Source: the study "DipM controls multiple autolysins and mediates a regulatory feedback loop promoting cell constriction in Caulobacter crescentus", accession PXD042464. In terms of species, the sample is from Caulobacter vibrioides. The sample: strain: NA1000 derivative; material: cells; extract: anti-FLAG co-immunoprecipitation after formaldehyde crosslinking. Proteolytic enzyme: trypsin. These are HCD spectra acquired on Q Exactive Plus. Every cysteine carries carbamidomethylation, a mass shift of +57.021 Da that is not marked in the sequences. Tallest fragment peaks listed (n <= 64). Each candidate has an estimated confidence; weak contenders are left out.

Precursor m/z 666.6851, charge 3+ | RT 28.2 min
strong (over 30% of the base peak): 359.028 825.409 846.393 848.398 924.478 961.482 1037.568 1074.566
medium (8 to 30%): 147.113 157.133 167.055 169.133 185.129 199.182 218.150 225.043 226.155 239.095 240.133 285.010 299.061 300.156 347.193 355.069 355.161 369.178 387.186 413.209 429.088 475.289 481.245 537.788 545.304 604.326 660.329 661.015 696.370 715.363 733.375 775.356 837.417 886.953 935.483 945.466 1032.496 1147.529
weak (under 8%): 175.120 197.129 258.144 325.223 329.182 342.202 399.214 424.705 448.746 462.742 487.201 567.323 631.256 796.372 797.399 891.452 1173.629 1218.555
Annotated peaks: {"147.113": "y1", "218.150": "y2", "347.193": "y3", "475.289": "y4", "604.326": "y5", "733.375": "y6", "848.398": "y7", "424.705": "y7++", "961.482": "y8", "481.245": "y8++", "1074.566": "y9", "537.788": "y9++", "1173.629": "y10", "837.417": "y16++", "886.953": "y17++", "935.483": "y18++", "226.155": "b2", "325.223": "b3", "567.323": "b7", "696.370": "b8", "825.409": "b9", "413.209": "b9++", "924.478": "b10", "462.742": "b10++", "1037.568": "b11", "329.182": "y3-H2O", "715.363": "y6-H2O", "240.133": "b6-NH3++", "661.015": "prec-NH3+++", "169.133": "internal PV-CO", "197.129": "internal PV", "258.144": "internal EK", "342.202": "internal EVL", "369.178": "internal EEK-H2O", "387.186": "internal EEK", "487.201": "internal LDEE"}
Matches: {"KPVGGGAEEVLLDEEKEAK": "almost certain"}
Elemental formula: C86H144N22O32
Calculated monoisotopic mass: 1997.0317 Da
Explained intensity: 62%
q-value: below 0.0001
Protein match: Protease II PtrB (ptrB, A0A0H3C724)
Position in protein: 148-166
Neutral mass: 1997.033 Da
Order not fixed by the main ion series: G4-A7